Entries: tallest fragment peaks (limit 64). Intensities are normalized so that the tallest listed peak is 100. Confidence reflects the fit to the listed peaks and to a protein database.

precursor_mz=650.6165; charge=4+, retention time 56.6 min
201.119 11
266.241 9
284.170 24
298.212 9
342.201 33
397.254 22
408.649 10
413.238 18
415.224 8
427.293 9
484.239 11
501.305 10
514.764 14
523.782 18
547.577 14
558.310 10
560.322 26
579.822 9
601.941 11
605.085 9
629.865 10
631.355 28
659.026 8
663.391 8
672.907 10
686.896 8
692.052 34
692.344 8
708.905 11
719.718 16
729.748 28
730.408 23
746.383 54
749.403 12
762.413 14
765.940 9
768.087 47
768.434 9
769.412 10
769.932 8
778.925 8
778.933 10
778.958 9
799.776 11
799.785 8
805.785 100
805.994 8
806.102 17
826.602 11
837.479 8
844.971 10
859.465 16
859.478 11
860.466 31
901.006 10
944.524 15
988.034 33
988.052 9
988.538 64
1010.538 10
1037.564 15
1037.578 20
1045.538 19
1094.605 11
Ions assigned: 284.170 is y2; 298.212 is b3; 342.201 is int LID; 397.254 is y3; 413.238 is b4; 514.764 is y8-NH3 2+; 560.322 is y4; 579.822 is y9 2+; 631.355 is y5; 659.026 is y17 3+; 692.052 is y18 3+; 729.748 is y19 3+; 746.383 is y6; 768.087 is y20 3+; 805.785 is y21 3+; 859.465 is y7; 901.006 is y15 2+; 944.524 is y16 2+; 988.034 is y17 2+; 988.538 is y17 2+ iso1; 1037.564 is y18 2+; 1045.538 is y8
Interpretation: ALIDIVSSLKKSGELWLDAYLHK
Estimated confidence: very high
Not ruled out: none
Formula: C121H195N29O34
Monoisotopic mass: 2598.4421 Da
Explained intensity: 57%
Cleavages seen: 15 of 22
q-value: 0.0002
Source protein: Acyl-CoA 6-desaturase (Fads2, Q9Z0R9)

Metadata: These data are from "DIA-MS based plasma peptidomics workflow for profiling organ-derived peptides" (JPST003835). Sample source (organism): Mus musculus. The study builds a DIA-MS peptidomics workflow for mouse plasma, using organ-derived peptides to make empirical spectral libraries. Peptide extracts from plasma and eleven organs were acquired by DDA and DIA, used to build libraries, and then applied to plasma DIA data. Experimental condition: material: cerebellum; extract: endogenous peptide extract. These peptides were analyzed without prior protease digestion. The spectra were recorded on timsTOF HT.